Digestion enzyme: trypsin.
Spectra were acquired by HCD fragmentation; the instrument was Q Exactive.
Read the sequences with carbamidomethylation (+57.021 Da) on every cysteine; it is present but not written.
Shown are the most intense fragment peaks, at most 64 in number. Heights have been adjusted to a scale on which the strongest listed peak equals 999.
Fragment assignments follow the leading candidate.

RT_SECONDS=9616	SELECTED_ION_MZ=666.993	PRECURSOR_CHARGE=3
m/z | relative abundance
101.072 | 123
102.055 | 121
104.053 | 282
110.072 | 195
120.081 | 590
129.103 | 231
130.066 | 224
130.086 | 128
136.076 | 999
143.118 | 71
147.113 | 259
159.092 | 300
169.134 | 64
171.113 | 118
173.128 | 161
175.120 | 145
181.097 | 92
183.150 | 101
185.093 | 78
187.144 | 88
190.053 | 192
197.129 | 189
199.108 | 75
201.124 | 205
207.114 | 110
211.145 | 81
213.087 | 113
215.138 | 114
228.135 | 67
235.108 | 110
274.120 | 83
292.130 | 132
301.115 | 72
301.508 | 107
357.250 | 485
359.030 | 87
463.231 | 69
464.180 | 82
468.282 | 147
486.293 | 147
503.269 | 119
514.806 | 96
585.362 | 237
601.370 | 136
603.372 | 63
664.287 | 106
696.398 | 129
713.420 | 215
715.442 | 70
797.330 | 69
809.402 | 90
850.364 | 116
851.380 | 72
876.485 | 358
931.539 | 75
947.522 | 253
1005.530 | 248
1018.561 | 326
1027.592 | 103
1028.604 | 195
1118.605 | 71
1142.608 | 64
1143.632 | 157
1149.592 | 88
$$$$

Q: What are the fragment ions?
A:
mz,ion
101.072,Q immonium
102.055,E immonium
104.053,M immonium
129.103,y1-H2O
130.086,y1-NH3
136.076,Y immonium
147.113,y1
159.092,W immonium
173.128,a2
183.150,internal PL-CO
201.124,b2
207.114,internal AY-CO
211.145,internal PL
228.135,internal QV
235.108,internal AY
274.120,internal MAA
292.130,internal YQ
301.115,internal GQD
357.250,y3
464.180,internal YGQD
468.282,y4-H2O
486.293,y4
585.362,y5
696.398,y6-NH3
713.420,y6
876.485,y7
947.522,y8
1018.561,y9
1149.592,y10

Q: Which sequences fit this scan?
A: ISYGQDWMAAYQVEPLK
Estimated confidence: 0.99

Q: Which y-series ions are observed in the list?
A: y1, y3, y4, y5, y6, y7, y8, y9 and y10.

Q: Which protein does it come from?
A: Beta-hexosaminidase (RCJMB04_30g17, Q5ZI46, Gallus gallus), residues 422 to 438; the same sequence is also encoded elsewhere (other genes: 1).

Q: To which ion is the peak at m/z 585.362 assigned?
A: m/z 585.362 represents y5, namely the last 5 residues (VEPLK), charge 1+.